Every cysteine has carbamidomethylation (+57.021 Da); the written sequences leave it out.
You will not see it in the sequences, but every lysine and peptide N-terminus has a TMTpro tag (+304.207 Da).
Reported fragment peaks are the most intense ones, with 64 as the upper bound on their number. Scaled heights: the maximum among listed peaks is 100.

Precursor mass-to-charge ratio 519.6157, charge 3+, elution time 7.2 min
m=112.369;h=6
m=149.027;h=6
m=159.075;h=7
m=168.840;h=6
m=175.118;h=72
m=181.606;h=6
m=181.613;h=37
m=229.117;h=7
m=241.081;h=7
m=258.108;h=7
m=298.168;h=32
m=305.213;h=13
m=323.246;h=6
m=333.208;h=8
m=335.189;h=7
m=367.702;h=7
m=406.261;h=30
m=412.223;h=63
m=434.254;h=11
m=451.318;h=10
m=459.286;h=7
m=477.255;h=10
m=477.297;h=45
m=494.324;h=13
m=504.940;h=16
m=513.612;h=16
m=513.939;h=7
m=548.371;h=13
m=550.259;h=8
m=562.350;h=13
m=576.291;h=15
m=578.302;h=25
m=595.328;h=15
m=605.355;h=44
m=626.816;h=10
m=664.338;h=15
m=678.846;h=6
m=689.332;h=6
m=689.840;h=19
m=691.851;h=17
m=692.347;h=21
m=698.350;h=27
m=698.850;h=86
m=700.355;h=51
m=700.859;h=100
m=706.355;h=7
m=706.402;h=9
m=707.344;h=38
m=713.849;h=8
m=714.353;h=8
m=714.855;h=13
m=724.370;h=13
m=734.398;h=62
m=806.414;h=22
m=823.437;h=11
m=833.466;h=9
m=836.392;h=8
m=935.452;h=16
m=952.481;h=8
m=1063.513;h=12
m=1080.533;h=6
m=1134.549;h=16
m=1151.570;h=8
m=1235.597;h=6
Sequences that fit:
1) TAQEVETYRR: 99%
Calculated mass: 1555.8279 Da | Precursor mass error: -1.7 ppm | Matched intensity: 53% | Bonds covered: 7 of 9 | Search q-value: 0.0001 | Source protein: Probable ATP-dependent RNA helicase DDX5 (DDX5, P17844) | Position in protein: 69-78 | Organism: Homo sapiens | Neutral mass: 1555.825 Da
Labelled peaks: 175.118 y1; 229.117 int EV; 258.108 int QE; 298.168 y4(2+); 305.213 intact tag; 406.261 b1; 412.223 y6(2+); 459.286 b2-H2O; 477.255 y3-NH3; 477.297 b2; 513.612 precursor-H2O(3+); 513.939 precursor-NH3(3+); 550.259 int ETYR; 576.291 y9(2+); 578.302 y4-NH3; 595.328 y4; 605.355 b3; 706.355 y5-H2O; 706.402 a4; 707.344 y5-NH3; 724.370 y5; 734.398 b4; 806.414 y6-NH3; 823.437 y6; 833.466 b5; 935.452 y7-NH3; 952.481 y7; 1063.513 y8-NH3; 1080.533 y8; 1134.549 y9-NH3; 1151.570 y9

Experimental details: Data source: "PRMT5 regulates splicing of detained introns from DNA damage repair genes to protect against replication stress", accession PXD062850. The sample was taken from Homo sapiens. Conditions of this sample: material: Merkel cell carcinoma cells. Proteins were subjected to digestion with trypsin. These are HCD spectra acquired on Orbitrap Eclipse.